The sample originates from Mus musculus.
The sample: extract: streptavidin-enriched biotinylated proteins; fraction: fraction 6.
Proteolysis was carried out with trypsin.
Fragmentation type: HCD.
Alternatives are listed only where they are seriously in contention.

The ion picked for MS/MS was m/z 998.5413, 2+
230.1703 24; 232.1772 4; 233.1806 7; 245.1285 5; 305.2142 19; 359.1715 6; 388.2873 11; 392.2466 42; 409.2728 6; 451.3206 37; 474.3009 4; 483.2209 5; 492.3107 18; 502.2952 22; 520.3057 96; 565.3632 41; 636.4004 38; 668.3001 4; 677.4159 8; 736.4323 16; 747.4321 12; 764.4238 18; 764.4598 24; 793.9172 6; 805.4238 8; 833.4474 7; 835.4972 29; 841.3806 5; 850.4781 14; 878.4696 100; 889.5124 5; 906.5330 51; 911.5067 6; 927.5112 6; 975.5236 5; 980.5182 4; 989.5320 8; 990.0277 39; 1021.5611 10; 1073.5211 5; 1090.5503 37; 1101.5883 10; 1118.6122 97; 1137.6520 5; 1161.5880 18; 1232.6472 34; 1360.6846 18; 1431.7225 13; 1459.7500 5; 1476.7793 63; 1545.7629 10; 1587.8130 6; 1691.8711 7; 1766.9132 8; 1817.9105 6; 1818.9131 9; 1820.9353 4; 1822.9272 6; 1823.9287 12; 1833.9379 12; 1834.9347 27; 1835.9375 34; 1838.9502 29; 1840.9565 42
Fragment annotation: 451.3206 y1 +K[TMTpro], 565.3632 y2 +N, 636.4004 y3 +A, 764.4598 y4 +Q, 835.4972 y5 +A, 906.5330 y6 +A, 1021.5611 y7 +D, 1118.6122 y8 +P, 1476.7793 y11 +PFN, 392.2466 b1 +[TMTpro]-S, 520.3057 b2 +Q, 764.4238 b4 +PF, 878.4696 b5 +N, 975.5236 b6 +P, 1090.5503 b7 +D, 1161.5880 b8 +A, 1360.6846 b10 +AQ, 1431.7225 b11 +A, 1545.7629 b12 +N, 747.4321 y4-NH3, 889.5124 y6-NH3, 1101.5883 y8-NH3, 1459.7500 y11-NH3, 1587.8130 y12-NH3, 793.9172 y12-H2O^2, 502.2952 b2-H2O, 1073.5211 b7-NH3, 492.3107 a2, 736.4323 a4, 850.4781 a5, 989.5320 parent-H2O^2, 990.0277 parent-NH3^2, 245.1285 internal PF, 359.1715 internal PFN, 483.2209 internal PDAAQ, 305.2142 intact tag
Call: [TMTpro]-SQPFNPDAAQANK[TMTpro], 99%
Chemical formula: C75[13C]14H140N20[15N]4O27
Monoisotopic mass: 1995.0671 Da
Error: +0.5 ppm
Share of listed intensity explained: 74%
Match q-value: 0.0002
From protein: Rap guanine nucleotide exchange factor 4 (Rapgef4, Q9EQZ6)